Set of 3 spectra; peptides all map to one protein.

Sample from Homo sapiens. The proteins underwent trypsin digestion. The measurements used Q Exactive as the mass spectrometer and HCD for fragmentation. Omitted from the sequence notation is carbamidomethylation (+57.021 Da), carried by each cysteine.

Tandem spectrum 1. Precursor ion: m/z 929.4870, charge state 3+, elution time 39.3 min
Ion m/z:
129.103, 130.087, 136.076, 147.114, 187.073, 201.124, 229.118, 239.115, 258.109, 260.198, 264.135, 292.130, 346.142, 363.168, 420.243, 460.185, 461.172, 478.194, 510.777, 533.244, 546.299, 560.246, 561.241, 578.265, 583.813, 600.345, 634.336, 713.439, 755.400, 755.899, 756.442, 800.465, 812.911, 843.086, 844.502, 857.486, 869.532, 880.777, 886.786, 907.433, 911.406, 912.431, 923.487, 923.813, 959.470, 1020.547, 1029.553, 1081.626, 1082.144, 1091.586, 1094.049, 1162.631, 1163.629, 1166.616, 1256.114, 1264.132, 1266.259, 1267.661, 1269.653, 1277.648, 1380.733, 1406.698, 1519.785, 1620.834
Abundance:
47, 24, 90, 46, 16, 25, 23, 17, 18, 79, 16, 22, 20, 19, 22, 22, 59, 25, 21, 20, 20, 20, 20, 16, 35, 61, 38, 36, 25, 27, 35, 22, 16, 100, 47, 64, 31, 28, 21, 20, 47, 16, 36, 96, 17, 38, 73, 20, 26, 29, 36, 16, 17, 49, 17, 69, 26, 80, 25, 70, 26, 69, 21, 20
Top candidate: RGSVTVLSGYAADEITHCIRPQDIK (prob. 0.99)
Ion assignments: precursor-NH3+++ = 923.813, Y immonium = 136.076, y10 = 1267.661, y2 = 260.198, y8 = 1029.553, b13 = 1277.648, b23++ = 1264.132, b14 = 1406.698, b9 = 857.486, b6 = 600.345, y9 = 1166.616, y1-H2O = 129.103, y1 = 147.114, b10 = 1020.547, y10++ = 634.336, b7 = 713.439, precursor-H2O+++ = 923.487, b20++ = 1094.049, y6 = 756.442, y9++ = 583.813, y7 = 869.532, b11 = 1091.586, y12++ 13C = 755.899, y11 = 1380.733, internal VT = 201.124, y12++ = 755.400, y1-NH3 = 130.087, internal DI = 229.118, b9-H2O++ = 420.243, b8 = 800.465, internal GYA = 292.130, b10++ = 510.777, b15 = 1519.785, b11++ = 546.299, b16 = 1620.834, internal GYAA = 363.168, internal AAD = 258.109, b12 13C = 1163.629, internal TH = 239.115, b18++ = 959.470, y13++ = 812.911, b12 = 1162.631, internal AD = 187.073

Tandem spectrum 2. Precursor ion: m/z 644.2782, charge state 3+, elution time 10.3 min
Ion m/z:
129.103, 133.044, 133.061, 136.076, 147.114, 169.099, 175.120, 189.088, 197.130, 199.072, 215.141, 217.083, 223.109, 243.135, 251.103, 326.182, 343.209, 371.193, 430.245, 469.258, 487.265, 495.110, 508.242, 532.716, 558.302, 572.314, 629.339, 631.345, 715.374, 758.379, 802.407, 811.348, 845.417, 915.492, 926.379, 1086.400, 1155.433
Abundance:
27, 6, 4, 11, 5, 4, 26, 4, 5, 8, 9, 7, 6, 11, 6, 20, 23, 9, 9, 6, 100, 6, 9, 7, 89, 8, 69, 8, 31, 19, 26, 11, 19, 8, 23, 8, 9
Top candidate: KSYESSEDCSEAAGSPAR (prob. 0.99)
Ion assignments: y5 = 487.265, y6 = 558.302, y7 = 629.339, y1 = 175.120, b8 = 926.379, y3 = 343.209, y3-NH3 = 326.182, y8 = 758.379, y9 = 845.417, b7 = 811.348, Y immonium = 136.076, b4 = 508.242, y4 = 430.245, b10-H2O = 1155.433, b9 = 1086.400, internal ES-H2O = 199.072, internal ES = 217.083, internal SY-CO = 223.109, C(cam) immonium = 133.044, internal SY = 251.103, y5-H2O = 469.258, internal ES-CO = 189.088, internal PA = 169.099

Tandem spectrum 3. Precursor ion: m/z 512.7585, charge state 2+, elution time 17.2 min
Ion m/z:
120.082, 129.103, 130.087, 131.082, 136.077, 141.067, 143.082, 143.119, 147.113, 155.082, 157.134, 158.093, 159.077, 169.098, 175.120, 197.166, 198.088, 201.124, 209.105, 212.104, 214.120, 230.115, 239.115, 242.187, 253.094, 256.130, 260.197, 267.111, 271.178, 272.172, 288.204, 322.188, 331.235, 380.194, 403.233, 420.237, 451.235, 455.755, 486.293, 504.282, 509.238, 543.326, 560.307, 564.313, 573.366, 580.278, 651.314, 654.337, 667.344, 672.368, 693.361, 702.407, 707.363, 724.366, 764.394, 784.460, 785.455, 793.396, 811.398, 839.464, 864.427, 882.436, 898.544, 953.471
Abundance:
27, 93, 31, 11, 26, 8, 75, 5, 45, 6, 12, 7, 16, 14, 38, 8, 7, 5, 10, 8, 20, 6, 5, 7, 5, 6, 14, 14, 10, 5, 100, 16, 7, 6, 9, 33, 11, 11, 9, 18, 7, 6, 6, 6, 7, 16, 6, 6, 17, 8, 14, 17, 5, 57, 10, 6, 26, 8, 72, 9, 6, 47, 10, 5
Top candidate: AAASGYTDLR (prob. 0.99)
Ion assignments: y2 = 288.204, b2 = 143.082, y7 = 811.398, y6 = 724.366, y8 = 882.436, y1 = 175.120, Y immonium = 136.077, b3 = 214.120, y4 = 504.282, y5 = 667.344, internal AS = 159.077, internal AS-CO = 131.082, y2-NH3 = 271.178, y3 = 403.233, internal AS-H2O = 141.067, internal AAS-H2O = 212.104, y1-NH3 = 158.093, internal AAS = 230.115, y8-H2O = 864.427, y9 = 953.471
Likely interfering peptide: LAHEIEALK, charge 2, m/z 512.30; its peaks: y1 = 147.113, y2 = 260.197, b3 = 322.188, y3 = 331.235, b4 = 451.235, b5 = 564.313, y5 = 573.366, b6 = 693.361, y6 = 702.407, b7 = 764.394, y7 = 839.464

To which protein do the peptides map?
RNA demethylase ALKBH5 (ALKBH5, Q6P6C2).

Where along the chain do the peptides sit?
AAASGYTDLR (2-11), RGSVTVLSGYAADEITHCIRPQDIK (250-274), KSYESSEDCSEAAGSPAR (370-387).

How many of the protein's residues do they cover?
Coverage by residue: 53 of 394 (13%).